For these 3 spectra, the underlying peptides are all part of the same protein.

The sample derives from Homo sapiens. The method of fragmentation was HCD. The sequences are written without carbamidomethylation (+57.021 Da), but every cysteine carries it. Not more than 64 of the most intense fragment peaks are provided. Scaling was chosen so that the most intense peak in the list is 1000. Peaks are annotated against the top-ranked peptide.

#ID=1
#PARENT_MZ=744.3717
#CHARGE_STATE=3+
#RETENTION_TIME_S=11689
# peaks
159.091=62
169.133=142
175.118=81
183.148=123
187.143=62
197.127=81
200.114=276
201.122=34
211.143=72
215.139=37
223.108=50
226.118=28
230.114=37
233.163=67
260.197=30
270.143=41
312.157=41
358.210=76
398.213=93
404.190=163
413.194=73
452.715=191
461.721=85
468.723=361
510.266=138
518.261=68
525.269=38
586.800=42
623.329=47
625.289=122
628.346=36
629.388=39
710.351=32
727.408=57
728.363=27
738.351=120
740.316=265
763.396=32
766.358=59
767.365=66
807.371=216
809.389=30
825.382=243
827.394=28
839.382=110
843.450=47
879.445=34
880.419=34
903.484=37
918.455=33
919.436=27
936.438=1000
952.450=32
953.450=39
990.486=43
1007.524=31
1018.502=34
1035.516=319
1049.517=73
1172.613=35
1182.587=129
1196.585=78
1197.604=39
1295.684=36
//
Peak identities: 169.133 is internal PV-CO | 175.118 is y(1) | 183.148 is internal PI-CO | 197.127 is internal PV | 200.114 is b(1) | 211.143 is internal PI | 226.118 is internal PQ | 312.157 is internal PVD | 358.210 is internal PIF | 398.213 is b(3) | 404.190 is b(7)-H2O²⁺ | 413.194 is b(7)²⁺ | 452.715 is b(8)-H2O²⁺ | 461.721 is b(8)²⁺ | 468.723 is y(8)²⁺ | 510.266 is y(4) | 518.261 is b(9)²⁺ | 525.269 is y(9)²⁺ | 623.329 is b(5) | 625.289 is y(5) | 710.351 is a(6) | 738.351 is b(6) | 740.316 is y(6) | 807.371 is b(7)-H2O | 825.382 is b(7) | 839.382 is y(7) | 936.438 is y(8) | 1007.524 is a(9) | 1018.502 is b(9)-NH3 | 1035.516 is b(9) | 1049.517 is y(9) | 1182.587 is b(10) | 1196.585 is y(10) | 1295.684 is b(11)
Sequence: [Carbamyl]-RPTPQDSPIFLPVDDTSFR
Conf.: 0.99

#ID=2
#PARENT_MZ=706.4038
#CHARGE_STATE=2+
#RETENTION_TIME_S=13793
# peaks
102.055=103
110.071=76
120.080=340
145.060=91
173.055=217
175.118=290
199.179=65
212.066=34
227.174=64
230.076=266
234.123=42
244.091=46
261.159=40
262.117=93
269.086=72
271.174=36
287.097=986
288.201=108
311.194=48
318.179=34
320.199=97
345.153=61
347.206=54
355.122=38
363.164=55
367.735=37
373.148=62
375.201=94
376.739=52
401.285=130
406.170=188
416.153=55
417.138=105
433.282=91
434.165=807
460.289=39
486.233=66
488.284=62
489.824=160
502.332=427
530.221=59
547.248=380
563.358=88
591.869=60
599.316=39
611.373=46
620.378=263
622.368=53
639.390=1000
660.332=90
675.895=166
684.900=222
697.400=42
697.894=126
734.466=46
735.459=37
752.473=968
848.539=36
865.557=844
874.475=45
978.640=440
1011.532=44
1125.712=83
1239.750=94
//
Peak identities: 102.055 is imm(E) | 110.071 is imm(H) | 120.080 is imm(F) | 145.060 is a(1) | 173.055 is b(1) | 175.118 is y(1) | 199.179 is internal LL-CO | 212.066 is b(2)-H2O | 227.174 is internal LL | 230.076 is b(2) | 261.159 is internal FL | 262.117 is internal GGF | 269.086 is b(3)-H2O | 271.174 is y(2)-NH3 | 287.097 is b(3) | 288.201 is y(2) | 318.179 is internal GFL | 367.735 is y(6)-H2O²⁺ | 375.201 is internal GGFL | 376.739 is y(6)²⁺ | 401.285 is y(3) | 406.170 is a(4) | 416.153 is b(4)-H2O | 433.282 is y(7)²⁺ | 434.165 is b(4) | 489.824 is y(8)²⁺ | 502.332 is y(4) | 547.248 is b(5) | 563.358 is y(9)²⁺ | 591.869 is y(10)²⁺ | 611.373 is y(11)-H2O²⁺ | 620.378 is y(11)²⁺ | 622.368 is y(5)-NH3 | 639.390 is y(5) | 660.332 is b(6) | 697.400 is precursor-H2O²⁺ | 697.894 is precursor-NH3²⁺ | 734.466 is y(6)-H2O | 752.473 is y(6) | 848.539 is y(7)-NH3 | 865.557 is y(7) | 978.640 is y(8) | 1125.712 is y(9) | 1239.750 is y(11)
Sequence: [Carbamyl]-EGGFLLLHTLLR
Conf.: 0.99

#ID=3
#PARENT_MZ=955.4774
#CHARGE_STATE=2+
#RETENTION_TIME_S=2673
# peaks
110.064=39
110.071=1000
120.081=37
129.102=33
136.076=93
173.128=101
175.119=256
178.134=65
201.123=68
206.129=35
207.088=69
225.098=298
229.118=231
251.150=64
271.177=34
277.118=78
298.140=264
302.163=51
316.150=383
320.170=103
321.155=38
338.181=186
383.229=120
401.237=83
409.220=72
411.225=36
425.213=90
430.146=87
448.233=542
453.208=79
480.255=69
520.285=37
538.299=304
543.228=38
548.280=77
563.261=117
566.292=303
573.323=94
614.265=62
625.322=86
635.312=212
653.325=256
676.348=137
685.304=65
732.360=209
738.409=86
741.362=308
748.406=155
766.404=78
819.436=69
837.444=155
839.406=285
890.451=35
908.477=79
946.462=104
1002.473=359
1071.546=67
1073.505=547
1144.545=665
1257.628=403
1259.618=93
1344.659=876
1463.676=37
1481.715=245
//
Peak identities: 110.071 is imm(H) | 136.076 is imm(Y) | 175.119 is y(1) | 201.123 is a(2) | 207.088 is internal HS-H2O | 225.098 is internal HS | 229.118 is b(2) | 251.150 is internal IH | 271.177 is y(2)-NH3 | 298.140 is b(3)-H2O | 316.150 is b(3) | 320.170 is internal SIH-H2O | 338.181 is internal SIH | 409.220 is internal HSLA | 411.225 is b(4)-H2O | 425.213 is internal SIHS | 448.233 is y(3) | 453.208 is internal DSIH | 538.299 is a(5) | 548.280 is b(5)-H2O | 563.261 is y(4) | 566.292 is b(5) | 635.312 is b(6)-H2O | 653.325 is b(6) | 676.348 is y(5) | 732.360 is y(12)-H2O²⁺ | 738.409 is a(7) | 741.362 is y(12)²⁺ | 766.404 is b(7) | 819.436 is b(8)-H2O | 837.444 is b(8) | 839.406 is y(6) | 908.477 is b(9) | 946.462 is precursor-H2O²⁺ | 1002.473 is y(7) | 1071.546 is b(10) | 1073.505 is y(8) | 1144.545 is y(9) | 1257.628 is y(10) | 1344.659 is y(11) | 1481.715 is y(12)
Sequence: LDSIHSLAAYYIDCIR
Conf.: 0.99

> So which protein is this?
Fatty acid synthase (FASN, P49327).